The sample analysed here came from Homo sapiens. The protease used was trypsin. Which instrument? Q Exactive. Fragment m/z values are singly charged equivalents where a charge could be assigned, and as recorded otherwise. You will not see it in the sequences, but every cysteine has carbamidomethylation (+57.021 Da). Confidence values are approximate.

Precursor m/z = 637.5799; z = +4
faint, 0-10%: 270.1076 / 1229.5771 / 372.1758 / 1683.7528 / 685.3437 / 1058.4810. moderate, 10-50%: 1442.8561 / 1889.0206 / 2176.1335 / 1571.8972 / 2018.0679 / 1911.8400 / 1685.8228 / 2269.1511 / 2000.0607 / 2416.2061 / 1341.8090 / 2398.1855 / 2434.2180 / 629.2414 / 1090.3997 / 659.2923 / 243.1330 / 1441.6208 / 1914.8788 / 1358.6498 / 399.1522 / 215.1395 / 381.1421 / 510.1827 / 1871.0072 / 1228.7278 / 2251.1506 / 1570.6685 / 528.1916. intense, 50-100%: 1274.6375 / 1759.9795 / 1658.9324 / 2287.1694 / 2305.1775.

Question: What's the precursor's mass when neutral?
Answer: The value is 2546.290 Da, the product of (m/z − 1.00728) and 4.

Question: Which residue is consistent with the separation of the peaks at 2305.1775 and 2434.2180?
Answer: gap=129.0405; residue=glutamate (E); residue mass=129.0426

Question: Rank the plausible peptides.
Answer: {"LEEGTEETSETLEKLREELAIK": "99%"}

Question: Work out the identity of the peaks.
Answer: 215.1395 a2+ | 243.1330 b2+ | 372.1758 b3+ | 659.2923 b6+ | 1228.7278 y10+ | 1341.8090 y11+ | 1442.8561 y12+ | 1571.8972 y13+ | 1658.9324 y14+ | 1759.9795 y15+ | 1871.0072 y16-H2O+ | 1889.0206 y16+ | 2000.0607 y17-H2O+ | 2018.0679 y17+ | 2176.1335 y19+ | 2287.1694 y20-H2O+ | 2305.1775 y20+ | 2416.2061 y21-H2O+ | 2434.2180 y21+

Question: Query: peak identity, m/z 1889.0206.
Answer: You are looking at y16+ at m/z 1889.0206, which corresponds to the last 16 residues (ETSETLEKLREELAIK), charge 1+.

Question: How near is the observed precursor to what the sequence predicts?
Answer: Theory gives m/z 637.5814; the error is then -2.3 ppm.

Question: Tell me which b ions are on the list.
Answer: b2, b3 and b6.